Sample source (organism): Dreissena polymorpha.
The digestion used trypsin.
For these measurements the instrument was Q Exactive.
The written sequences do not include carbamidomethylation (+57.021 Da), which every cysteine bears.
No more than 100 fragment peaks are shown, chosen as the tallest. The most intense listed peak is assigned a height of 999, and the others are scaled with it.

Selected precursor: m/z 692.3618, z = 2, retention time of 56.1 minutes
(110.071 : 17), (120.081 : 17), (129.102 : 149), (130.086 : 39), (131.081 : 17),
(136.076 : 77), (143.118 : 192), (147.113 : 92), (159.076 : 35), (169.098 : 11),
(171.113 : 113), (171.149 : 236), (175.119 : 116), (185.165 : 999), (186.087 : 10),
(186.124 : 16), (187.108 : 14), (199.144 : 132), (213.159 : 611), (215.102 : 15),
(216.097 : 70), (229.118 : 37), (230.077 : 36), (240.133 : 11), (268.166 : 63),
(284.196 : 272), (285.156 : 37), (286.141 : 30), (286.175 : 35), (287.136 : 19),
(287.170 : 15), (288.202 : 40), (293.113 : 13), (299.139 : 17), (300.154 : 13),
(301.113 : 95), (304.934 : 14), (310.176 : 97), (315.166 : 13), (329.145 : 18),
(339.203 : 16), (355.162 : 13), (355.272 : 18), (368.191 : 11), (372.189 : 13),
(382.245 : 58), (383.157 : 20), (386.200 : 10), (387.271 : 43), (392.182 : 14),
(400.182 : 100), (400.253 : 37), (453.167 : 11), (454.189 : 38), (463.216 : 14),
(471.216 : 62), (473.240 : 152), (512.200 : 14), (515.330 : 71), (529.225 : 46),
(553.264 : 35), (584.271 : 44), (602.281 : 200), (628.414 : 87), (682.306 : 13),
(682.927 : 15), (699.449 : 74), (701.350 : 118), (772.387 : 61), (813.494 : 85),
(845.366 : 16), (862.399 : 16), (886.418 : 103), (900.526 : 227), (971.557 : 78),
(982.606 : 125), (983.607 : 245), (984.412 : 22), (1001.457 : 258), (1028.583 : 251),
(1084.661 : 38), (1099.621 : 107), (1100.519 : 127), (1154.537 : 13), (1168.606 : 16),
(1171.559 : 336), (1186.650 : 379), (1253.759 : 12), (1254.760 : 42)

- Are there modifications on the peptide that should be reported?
  The answer is no.

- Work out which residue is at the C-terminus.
  Residue: lysine (K).

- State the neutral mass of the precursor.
  First m/z − 1.00728, then × 2: 1382.709 Da.

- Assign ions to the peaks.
  147.113	y1+ +K
310.176	y2+ +Y
473.240	y3+ +Y
602.281	y4+ +E
701.350	y5+ +V
772.387	y6+ +A
1001.457	y8+ +DN
1100.519	y9+ +V
1171.559	y10+ +A
213.159	b2+ +LV
284.196	b3+ +A
129.102	y1-H2O+
130.086	y1-NH3+
584.271	y4-H2O+
1154.537	y10-NH3+
185.165	a2+
143.118	internal-VA-CO
171.113	internal-VA
186.087	internal-NA
187.108	internal-VD-CO
215.102	internal-VD
229.118	internal-VE
230.077	internal-DN
285.156	internal-NAV
286.141	internal-AVD
293.113	internal-EY
300.154	internal-AVE
301.113	internal-DNA
329.145	internal-VDN
392.182	internal-VEY
400.182	internal-AVDN
463.216	internal-AVEY
136.076	immonium Y

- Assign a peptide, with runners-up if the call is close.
  LVAVDNAVEYYK [99%]

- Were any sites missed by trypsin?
  Zero.

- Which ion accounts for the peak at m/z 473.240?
  The ion at m/z 473.240 is y3+, corresponding to the last 3 residues (YYK), charge 1+.

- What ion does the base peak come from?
  m/z 185.165 is identified as a2+, representing the first 2 residues (LV), charge 1+, minus CO.

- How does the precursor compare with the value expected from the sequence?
  Calculated m/z 692.3614 implies an error of +0.6 ppm.